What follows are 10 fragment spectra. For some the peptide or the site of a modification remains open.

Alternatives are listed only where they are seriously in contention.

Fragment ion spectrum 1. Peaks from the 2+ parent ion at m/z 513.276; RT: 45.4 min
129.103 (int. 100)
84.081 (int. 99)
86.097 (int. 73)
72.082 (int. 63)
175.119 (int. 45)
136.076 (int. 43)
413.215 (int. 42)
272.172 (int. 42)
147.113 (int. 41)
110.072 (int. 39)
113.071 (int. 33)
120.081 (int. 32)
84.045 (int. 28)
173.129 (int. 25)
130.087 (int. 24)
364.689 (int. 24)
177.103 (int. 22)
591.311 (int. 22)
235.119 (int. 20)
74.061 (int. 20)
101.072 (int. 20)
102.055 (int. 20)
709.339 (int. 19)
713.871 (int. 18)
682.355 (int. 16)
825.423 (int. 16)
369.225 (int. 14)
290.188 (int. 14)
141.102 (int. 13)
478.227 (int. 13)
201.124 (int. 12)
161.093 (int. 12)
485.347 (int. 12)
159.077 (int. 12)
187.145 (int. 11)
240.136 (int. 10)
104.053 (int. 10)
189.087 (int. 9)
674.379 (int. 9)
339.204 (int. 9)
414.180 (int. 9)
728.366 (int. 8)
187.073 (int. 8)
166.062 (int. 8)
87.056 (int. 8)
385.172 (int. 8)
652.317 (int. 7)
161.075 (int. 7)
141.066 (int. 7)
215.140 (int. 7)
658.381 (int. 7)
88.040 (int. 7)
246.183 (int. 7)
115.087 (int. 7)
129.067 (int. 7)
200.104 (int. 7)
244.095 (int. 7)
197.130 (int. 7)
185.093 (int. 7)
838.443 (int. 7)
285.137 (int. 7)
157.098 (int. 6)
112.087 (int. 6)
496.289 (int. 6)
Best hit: SIPHITSDR (confidence 80%) or another sequence or form (confidence 20%)
Neutral mass: 1024.537 Da
Annotation:
129.103 (int. 100) <?>
84.081 (int. 99) <?>
86.097 (int. 73) <immonium L/I>
72.082 (int. 63) <?>
175.119 (int. 45) <y1>
136.076 (int. 43) <?>
413.215 (int. 42) <y7(2+)>
272.172 (int. 42) <?>
147.113 (int. 41) <?>
110.072 (int. 39) <immonium H>
113.071 (int. 33) <?>
120.081 (int. 32) <?>
84.045 (int. 28) <?>
173.129 (int. 25) <a2>
130.087 (int. 24) <?>
364.689 (int. 24) <y6(2+)>
177.103 (int. 22) <?>
591.311 (int. 22) <y5>
235.119 (int. 20) <?>
74.061 (int. 20) <immonium T>
101.072 (int. 20) <?>
102.055 (int. 20) <?>
709.339 (int. 19) <?>
713.871 (int. 18) <?>
682.355 (int. 16) <?>
825.423 (int. 16) <y7>
369.225 (int. 14) <?>
290.188 (int. 14) <?>
141.102 (int. 13) <?>
478.227 (int. 13) <y4>
201.124 (int. 12) <b2>
161.093 (int. 12) <?>
485.347 (int. 12) <?>
159.077 (int. 12) <?>
187.145 (int. 11) <?>
240.136 (int. 10) <?>
104.053 (int. 10) <?>
189.087 (int. 9) <?>
674.379 (int. 9) <?>
339.204 (int. 9) <?>
414.180 (int. 9) <?>
728.366 (int. 8) <y6>
187.073 (int. 8) <?>
166.062 (int. 8) <?>
87.056 (int. 8) <?>
385.172 (int. 8) <?>
652.317 (int. 7) <?>
161.075 (int. 7) <?>
141.066 (int. 7) <?>
215.140 (int. 7) <?>
658.381 (int. 7) <?>
88.040 (int. 7) <immonium D>
246.183 (int. 7) <?>
115.087 (int. 7) <?>
129.067 (int. 7) <?>
200.104 (int. 7) <?>
244.095 (int. 7) <?>
197.130 (int. 7) <?>
185.093 (int. 7) <?>
838.443 (int. 7) <?>
285.137 (int. 7) <?>
157.098 (int. 6) <?>
112.087 (int. 6) <immonium R-17>
496.289 (int. 6) <?>

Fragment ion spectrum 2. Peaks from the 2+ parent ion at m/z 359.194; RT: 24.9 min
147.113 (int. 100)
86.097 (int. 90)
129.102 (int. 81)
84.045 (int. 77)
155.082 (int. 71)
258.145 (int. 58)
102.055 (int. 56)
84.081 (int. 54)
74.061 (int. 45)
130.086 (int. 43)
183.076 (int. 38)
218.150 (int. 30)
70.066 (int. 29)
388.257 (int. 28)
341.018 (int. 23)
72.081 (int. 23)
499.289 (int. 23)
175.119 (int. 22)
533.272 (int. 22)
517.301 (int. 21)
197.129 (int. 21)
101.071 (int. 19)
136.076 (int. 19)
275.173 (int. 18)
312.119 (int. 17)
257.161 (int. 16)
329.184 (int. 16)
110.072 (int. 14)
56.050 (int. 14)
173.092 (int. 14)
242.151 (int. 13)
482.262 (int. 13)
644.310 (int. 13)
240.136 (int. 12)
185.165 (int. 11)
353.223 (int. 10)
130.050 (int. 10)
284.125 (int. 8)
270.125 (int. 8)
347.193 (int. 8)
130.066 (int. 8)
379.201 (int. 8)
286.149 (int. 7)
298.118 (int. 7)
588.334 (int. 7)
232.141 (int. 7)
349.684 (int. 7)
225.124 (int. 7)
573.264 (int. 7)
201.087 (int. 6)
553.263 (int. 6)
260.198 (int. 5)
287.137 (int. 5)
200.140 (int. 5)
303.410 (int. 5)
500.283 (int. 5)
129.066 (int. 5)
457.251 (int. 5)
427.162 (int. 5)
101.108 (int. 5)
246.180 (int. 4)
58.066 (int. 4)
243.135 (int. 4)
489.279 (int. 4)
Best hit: EAELGAK (confidence 95%)
Molecular formula: C30H52N8O12; Monoisotopic mass: 716.3705 Da; Neutral mass: 716.373 Da
Annotation:
147.113 (int. 100) <y1>
86.097 (int. 90) <immonium L/I>
129.102 (int. 81) <y1-18>
84.045 (int. 77) <immonium E-18>
155.082 (int. 71) <?>
258.145 (int. 58) <y3-17>
102.055 (int. 56) <a1>
84.081 (int. 54) <immonium K-17>
74.061 (int. 45) <?>
130.086 (int. 43) <y1-17>
183.076 (int. 38) <b2-18>
218.150 (int. 30) <y2>
70.066 (int. 29) <?>
388.257 (int. 28) <y4>
341.018 (int. 23) <?>
72.081 (int. 23) <?>
499.289 (int. 23) <y5-18>
175.119 (int. 22) <?>
533.272 (int. 22) <?>
517.301 (int. 21) <y5>
197.129 (int. 21) <?>
101.071 (int. 19) <int(GA-28)>
136.076 (int. 19) <?>
275.173 (int. 18) <y3>
312.119 (int. 17) <b3-18>
257.161 (int. 16) <y3-18>
329.184 (int. 16) <?>
110.072 (int. 14) <?>
56.050 (int. 14) <?>
173.092 (int. 14) <a2>
242.151 (int. 13) <int(LGA)>
482.262 (int. 13) <?>
644.310 (int. 13) <?>
240.136 (int. 12) <?>
185.165 (int. 11) <?>
353.223 (int. 10) <?>
130.050 (int. 10) <?>
284.125 (int. 8) <?>
270.125 (int. 8) <?>
347.193 (int. 8) <?>
130.066 (int. 8) <?>
379.201 (int. 8) <?>
286.149 (int. 7) <?>
298.118 (int. 7) <?>
588.334 (int. 7) <y6>
232.141 (int. 7) <?>
349.684 (int. 7) <?>
225.124 (int. 7) <int(EL-18)>
573.264 (int. 7) <?>
201.087 (int. 6) <b2>
553.263 (int. 6) <b6-18>
260.198 (int. 5) <?>
287.137 (int. 5) <?>
200.140 (int. 5) <y2-18>
303.410 (int. 5) <?>
500.283 (int. 5) <?>
129.066 (int. 5) <int(GA)>
457.251 (int. 5) <?>
427.162 (int. 5) <?>
101.108 (int. 5) <immonium K>
246.180 (int. 4) <?>
58.066 (int. 4) <?>
243.135 (int. 4) <int(EL)>
489.279 (int. 4) <?>

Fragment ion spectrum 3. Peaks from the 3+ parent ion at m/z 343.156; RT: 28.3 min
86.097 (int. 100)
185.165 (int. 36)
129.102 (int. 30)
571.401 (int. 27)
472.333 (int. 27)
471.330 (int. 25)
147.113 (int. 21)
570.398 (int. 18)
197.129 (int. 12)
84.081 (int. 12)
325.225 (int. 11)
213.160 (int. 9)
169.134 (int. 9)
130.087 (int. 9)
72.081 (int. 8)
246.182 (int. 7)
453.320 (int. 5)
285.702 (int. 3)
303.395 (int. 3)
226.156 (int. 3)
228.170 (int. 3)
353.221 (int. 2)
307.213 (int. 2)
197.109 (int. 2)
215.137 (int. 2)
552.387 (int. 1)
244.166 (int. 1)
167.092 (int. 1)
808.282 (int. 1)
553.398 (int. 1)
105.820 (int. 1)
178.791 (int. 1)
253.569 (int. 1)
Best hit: no reliable match
Neutral mass: 1026.446 Da

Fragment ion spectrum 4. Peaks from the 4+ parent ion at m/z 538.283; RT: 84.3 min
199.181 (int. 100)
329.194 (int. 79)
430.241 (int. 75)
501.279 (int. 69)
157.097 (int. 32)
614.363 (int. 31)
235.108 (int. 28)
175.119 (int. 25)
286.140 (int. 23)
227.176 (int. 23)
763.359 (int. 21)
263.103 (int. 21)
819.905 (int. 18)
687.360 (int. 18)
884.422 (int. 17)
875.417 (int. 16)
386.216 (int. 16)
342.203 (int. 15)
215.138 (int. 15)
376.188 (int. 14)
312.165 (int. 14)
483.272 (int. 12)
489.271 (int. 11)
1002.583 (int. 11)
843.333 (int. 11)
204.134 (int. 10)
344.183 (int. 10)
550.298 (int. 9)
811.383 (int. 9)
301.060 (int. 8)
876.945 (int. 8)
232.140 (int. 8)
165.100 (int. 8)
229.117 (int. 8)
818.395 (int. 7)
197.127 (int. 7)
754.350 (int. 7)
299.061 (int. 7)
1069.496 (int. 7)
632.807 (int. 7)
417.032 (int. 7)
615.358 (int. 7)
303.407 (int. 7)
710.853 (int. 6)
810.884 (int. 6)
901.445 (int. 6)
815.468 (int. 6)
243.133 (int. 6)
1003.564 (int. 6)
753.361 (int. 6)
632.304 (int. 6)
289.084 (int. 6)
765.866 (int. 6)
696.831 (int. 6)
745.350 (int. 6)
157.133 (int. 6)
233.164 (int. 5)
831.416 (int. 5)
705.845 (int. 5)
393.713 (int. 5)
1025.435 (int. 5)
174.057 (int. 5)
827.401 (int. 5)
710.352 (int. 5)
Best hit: unassigned
Neutral mass: 2149.103 Da

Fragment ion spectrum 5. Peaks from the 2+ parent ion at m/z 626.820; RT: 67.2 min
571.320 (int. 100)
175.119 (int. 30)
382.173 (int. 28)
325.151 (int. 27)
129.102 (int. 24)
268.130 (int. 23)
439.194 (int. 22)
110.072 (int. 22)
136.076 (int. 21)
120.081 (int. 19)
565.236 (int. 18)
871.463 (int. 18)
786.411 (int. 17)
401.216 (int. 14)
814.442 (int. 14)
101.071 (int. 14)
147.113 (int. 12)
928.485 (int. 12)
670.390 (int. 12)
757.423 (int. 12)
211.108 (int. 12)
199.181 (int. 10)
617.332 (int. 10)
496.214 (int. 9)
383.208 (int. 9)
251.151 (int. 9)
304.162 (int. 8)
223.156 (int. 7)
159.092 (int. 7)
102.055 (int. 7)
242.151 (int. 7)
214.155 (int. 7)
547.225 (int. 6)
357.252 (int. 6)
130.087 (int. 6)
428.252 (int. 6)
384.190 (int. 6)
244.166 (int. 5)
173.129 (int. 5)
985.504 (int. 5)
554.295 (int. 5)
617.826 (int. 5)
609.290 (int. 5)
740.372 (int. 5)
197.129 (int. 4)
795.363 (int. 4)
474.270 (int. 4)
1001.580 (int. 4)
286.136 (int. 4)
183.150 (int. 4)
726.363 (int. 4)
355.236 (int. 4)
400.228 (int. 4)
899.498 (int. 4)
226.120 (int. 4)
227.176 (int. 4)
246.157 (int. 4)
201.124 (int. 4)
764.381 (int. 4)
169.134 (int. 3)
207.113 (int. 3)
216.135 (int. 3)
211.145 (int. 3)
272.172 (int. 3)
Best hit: not identified
Neutral mass: 1251.625 Da

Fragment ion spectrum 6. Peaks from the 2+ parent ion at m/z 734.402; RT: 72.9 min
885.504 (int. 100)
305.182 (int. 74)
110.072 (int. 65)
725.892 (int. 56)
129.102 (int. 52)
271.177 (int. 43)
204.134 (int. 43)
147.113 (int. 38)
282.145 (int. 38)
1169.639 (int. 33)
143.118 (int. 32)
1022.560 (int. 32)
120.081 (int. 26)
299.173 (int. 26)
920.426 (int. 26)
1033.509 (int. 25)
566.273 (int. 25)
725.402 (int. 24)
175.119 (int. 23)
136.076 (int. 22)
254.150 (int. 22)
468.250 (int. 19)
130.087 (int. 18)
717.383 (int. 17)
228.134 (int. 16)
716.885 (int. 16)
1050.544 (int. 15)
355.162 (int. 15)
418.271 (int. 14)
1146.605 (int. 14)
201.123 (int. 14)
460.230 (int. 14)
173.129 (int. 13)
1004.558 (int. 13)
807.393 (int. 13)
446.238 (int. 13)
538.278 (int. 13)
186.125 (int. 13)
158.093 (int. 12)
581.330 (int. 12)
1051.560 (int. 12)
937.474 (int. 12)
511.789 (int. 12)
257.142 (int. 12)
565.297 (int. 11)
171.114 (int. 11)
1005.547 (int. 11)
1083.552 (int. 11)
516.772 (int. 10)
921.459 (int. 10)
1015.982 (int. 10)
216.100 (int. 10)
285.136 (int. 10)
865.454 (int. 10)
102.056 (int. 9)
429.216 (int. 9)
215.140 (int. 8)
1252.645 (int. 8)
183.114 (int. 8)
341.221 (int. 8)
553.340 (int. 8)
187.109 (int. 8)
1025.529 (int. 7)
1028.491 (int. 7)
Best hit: no peptide assigned
Neutral mass: 1466.789 Da

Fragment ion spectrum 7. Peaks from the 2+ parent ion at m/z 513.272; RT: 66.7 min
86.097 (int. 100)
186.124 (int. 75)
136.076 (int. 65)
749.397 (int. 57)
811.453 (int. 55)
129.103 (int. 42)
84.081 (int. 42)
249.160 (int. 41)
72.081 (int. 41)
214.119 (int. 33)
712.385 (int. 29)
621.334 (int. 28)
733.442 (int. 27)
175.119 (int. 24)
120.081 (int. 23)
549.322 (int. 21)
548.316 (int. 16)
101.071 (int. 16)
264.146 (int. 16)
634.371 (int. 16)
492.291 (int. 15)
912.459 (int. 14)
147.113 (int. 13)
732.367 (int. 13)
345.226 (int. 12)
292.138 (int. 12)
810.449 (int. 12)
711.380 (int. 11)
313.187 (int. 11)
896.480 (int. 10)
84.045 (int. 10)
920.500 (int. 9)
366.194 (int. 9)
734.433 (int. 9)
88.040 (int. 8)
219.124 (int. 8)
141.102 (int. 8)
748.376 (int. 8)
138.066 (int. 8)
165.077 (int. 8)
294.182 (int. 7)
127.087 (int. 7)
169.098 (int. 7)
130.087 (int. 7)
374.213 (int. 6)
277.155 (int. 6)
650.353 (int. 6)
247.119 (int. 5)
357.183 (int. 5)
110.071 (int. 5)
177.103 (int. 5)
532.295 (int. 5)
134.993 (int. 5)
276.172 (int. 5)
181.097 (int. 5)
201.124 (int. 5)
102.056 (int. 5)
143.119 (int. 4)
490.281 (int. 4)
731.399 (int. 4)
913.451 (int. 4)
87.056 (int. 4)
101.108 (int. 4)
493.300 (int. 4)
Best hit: LYQEFGIR (confidence 90%)
Molecular formula: C48H72N12O13; Monoisotopic mass: 1024.5342 Da; Neutral mass: 1024.529 Da
Annotation:
86.097 (int. 100) <immonium L/I>
186.124 (int. 75) <?>
136.076 (int. 65) <immonium Y>
749.397 (int. 57) <y6>
811.453 (int. 55) <?>
129.103 (int. 42) <?>
84.081 (int. 42) <?>
249.160 (int. 41) <a2>
72.081 (int. 41) <?>
214.119 (int. 33) <?>
712.385 (int. 29) <?>
621.334 (int. 28) <y5>
733.442 (int. 27) <?>
175.119 (int. 24) <y1>
120.081 (int. 23) <immonium F>
549.322 (int. 21) <?>
548.316 (int. 16) <?>
101.071 (int. 16) <immonium Q>
264.146 (int. 16) <?>
634.371 (int. 16) <?>
492.291 (int. 15) <y4>
912.459 (int. 14) <y7>
147.113 (int. 13) <?>
732.367 (int. 13) <y6-17>
345.226 (int. 12) <y3>
292.138 (int. 12) <?>
810.449 (int. 12) <?>
711.380 (int. 11) <?>
313.187 (int. 11) <?>
896.480 (int. 10) <?>
84.045 (int. 10) <immonium E-18>
920.500 (int. 9) <?>
366.194 (int. 9) <y6-18(2+)>
734.433 (int. 9) <?>
88.040 (int. 8) <?>
219.124 (int. 8) <?>
141.102 (int. 8) <?>
748.376 (int. 8) <?>
138.066 (int. 8) <?>
165.077 (int. 8) <?>
294.182 (int. 7) <?>
127.087 (int. 7) <?>
169.098 (int. 7) <?>
130.087 (int. 7) <?>
374.213 (int. 6) <?>
277.155 (int. 6) <b2>
650.353 (int. 6) <?>
247.119 (int. 5) <?>
357.183 (int. 5) <?>
110.071 (int. 5) <?>
177.103 (int. 5) <?>
532.295 (int. 5) <?>
134.993 (int. 5) <?>
276.172 (int. 5) <?>
181.097 (int. 5) <?>
201.124 (int. 5) <?>
102.056 (int. 5) <immonium E>
143.119 (int. 4) <?>
490.281 (int. 4) <?>
731.399 (int. 4) <?>
913.451 (int. 4) <?>
87.056 (int. 4) <?>
101.108 (int. 4) <?>
493.300 (int. 4) <?>

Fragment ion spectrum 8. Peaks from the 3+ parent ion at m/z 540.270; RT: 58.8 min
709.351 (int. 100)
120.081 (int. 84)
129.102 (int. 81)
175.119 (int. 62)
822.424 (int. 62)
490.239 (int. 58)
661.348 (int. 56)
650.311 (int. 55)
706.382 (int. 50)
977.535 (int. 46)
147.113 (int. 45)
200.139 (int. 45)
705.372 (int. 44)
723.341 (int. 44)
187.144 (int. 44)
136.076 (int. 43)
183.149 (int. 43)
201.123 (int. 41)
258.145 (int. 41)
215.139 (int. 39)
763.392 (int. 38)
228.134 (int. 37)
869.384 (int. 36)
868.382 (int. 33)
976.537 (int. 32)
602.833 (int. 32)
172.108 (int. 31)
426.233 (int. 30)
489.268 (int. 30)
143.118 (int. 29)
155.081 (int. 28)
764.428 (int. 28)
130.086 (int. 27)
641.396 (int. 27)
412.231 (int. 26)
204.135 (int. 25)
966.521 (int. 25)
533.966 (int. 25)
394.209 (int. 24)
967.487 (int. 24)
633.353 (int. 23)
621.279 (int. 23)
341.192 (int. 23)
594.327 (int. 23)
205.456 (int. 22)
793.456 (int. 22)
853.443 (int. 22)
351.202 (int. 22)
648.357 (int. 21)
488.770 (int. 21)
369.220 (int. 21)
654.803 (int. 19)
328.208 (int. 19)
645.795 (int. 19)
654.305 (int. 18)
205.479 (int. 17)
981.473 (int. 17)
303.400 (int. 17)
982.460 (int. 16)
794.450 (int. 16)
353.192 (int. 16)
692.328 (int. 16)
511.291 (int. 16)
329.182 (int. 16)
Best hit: no peptide assigned
Neutral mass: 1617.788 Da

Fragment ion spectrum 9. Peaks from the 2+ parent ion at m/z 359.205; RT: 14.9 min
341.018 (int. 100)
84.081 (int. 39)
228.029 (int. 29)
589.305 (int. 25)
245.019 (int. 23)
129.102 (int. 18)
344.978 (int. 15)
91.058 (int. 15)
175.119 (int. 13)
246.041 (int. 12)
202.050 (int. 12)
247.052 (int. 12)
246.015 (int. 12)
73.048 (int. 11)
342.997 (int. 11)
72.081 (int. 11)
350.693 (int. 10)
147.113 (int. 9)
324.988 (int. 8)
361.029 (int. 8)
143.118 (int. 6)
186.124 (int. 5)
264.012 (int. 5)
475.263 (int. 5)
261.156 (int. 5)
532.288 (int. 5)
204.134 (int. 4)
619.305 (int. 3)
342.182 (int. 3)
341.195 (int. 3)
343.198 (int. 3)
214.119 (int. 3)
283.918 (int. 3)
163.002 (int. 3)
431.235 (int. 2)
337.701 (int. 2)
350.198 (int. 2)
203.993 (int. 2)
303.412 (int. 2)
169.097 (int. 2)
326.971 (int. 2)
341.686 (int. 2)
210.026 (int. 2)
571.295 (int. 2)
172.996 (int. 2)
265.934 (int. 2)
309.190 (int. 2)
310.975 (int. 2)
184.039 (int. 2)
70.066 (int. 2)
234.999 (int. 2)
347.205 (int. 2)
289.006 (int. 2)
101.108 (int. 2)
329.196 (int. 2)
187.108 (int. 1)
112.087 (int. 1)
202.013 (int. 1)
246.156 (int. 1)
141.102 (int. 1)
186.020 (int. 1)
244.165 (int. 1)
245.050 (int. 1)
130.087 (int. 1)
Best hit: KGTANAR (confidence 80%) or another sequence or form (confidence 20%)
Neutral mass: 716.395 Da
Annotation:
341.018 (int. 100) <?>
84.081 (int. 39) <immonium K-17>
228.029 (int. 29) <?>
589.305 (int. 25) <y6>
245.019 (int. 23) <?>
129.102 (int. 18) <?>
344.978 (int. 15) <?>
91.058 (int. 15) <?>
175.119 (int. 13) <y1>
246.041 (int. 12) <?>
202.050 (int. 12) <?>
247.052 (int. 12) <?>
246.015 (int. 12) <?>
73.048 (int. 11) <?>
342.997 (int. 11) <?>
72.081 (int. 11) <?>
350.693 (int. 10) <p-17(2+)>
147.113 (int. 9) <?>
324.988 (int. 8) <?>
361.029 (int. 8) <?>
143.118 (int. 6) <?>
186.124 (int. 5) <b2>
264.012 (int. 5) <?>
475.263 (int. 5) <?>
261.156 (int. 5) <?>
532.288 (int. 5) <y5>
204.134 (int. 4) <?>
619.305 (int. 3) <?>
342.182 (int. 3) <?>
341.195 (int. 3) <?>
343.198 (int. 3) <?>
214.119 (int. 3) <?>
283.918 (int. 3) <?>
163.002 (int. 3) <?>
431.235 (int. 2) <y4>
337.701 (int. 2) <?>
350.198 (int. 2) <p-18(2+)>
203.993 (int. 2) <?>
303.412 (int. 2) <?>
169.097 (int. 2) <b2-17>
326.971 (int. 2) <?>
341.686 (int. 2) <?>
210.026 (int. 2) <?>
571.295 (int. 2) <y6-18>
172.996 (int. 2) <?>
265.934 (int. 2) <?>
309.190 (int. 2) <?>
310.975 (int. 2) <?>
184.039 (int. 2) <?>
70.066 (int. 2) <?>
234.999 (int. 2) <?>
347.205 (int. 2) <?>
289.006 (int. 2) <?>
101.108 (int. 2) <a1>
329.196 (int. 2) <?>
187.108 (int. 1) <?>
112.087 (int. 1) <immonium R-17>
202.013 (int. 1) <?>
246.156 (int. 1) <y2>
141.102 (int. 1) <?>
186.020 (int. 1) <?>
244.165 (int. 1) <?>
245.050 (int. 1) <?>
130.087 (int. 1) <?>

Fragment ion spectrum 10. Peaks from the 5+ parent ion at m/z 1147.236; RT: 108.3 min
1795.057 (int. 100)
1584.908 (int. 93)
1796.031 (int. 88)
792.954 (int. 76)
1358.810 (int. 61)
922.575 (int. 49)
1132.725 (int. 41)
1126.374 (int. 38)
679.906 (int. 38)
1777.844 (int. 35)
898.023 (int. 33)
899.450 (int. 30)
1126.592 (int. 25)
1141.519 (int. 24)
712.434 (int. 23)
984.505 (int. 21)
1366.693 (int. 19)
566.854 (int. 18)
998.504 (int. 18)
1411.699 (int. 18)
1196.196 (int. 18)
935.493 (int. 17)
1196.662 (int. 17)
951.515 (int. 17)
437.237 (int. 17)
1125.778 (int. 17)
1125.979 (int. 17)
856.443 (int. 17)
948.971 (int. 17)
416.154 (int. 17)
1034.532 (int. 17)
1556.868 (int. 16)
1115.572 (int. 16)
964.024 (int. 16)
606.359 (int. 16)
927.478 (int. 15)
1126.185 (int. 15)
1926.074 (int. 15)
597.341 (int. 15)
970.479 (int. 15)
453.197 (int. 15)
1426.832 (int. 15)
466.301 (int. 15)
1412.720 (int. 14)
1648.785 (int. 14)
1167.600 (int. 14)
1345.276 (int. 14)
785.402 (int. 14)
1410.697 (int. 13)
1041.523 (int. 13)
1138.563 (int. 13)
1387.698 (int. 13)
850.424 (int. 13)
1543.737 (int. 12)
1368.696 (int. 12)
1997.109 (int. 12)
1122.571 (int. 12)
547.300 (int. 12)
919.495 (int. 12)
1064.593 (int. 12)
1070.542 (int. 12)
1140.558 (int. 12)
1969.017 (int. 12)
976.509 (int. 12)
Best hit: none found
Neutral mass: 5731.144 Da

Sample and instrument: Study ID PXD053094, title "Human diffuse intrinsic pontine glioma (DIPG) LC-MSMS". Species of origin: Homo sapiens. Experimental condition: material: anti-Flag immunoprecipitate from whole-cell lysate; extract: Flag affinity pull-down, SDS-PAGE gel bands. Peptides were produced with trypsin as the protease. Acquisition: HCD on Q Exactive HF.